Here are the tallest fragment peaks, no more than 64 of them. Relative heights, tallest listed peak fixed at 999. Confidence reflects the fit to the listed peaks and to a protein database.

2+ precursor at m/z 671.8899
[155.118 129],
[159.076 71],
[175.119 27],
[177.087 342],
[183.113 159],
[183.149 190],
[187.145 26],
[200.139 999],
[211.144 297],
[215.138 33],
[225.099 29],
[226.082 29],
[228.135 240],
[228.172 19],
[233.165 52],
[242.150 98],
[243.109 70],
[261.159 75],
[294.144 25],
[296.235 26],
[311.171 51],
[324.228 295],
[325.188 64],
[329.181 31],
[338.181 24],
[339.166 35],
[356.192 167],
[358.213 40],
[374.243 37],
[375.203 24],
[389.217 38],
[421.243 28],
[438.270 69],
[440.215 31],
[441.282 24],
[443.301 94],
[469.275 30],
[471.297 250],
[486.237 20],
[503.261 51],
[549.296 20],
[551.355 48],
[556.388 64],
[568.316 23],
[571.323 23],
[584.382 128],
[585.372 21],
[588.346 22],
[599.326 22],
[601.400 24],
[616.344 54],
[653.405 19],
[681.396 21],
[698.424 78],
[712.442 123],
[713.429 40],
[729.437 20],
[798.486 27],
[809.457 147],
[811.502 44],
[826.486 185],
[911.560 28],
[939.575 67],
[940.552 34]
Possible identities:
- NIPLLFLQNITG (almost certain)
Modifications: none
Bonds covered: 8 of 11
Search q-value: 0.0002
Protein: Methylcrotonoyl-CoA carboxylase beta chain, mitochondrial (MCCC2, Q9HCC0)
Taxon: Homo sapiens
Peptide ends: one end was not made by the enzyme
Annotation: y2-H2O 159.08; y2 177.09; a2 200.14; b2 228.14; int NIT-H2O 311.17; int IPL 324.23; b3 325.19; int NIT 329.18; int LQN 356.19; int LLF 374.24; int FLQ 389.22; b4-NH3 421.24; b4 438.27; int LQNI 469.28; int PLLF 471.30; int FLQN 503.26; b5 551.36; int PLLFL 584.38; b6-NH3 681.40; b6 698.42; int PLLFLQ 712.44; b7 811.50; b8 939.58

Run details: This sample is of Homo sapiens origin. The sample: material: cells; extract: streptavidin pull-down of biotinylated proteins. The proteins were cleaved with trypsin. The spectra were recorded on Q Exactive HF. Multiply charged fragments may be listed at their singly charged m/z, since the data were charge-deconvoluted.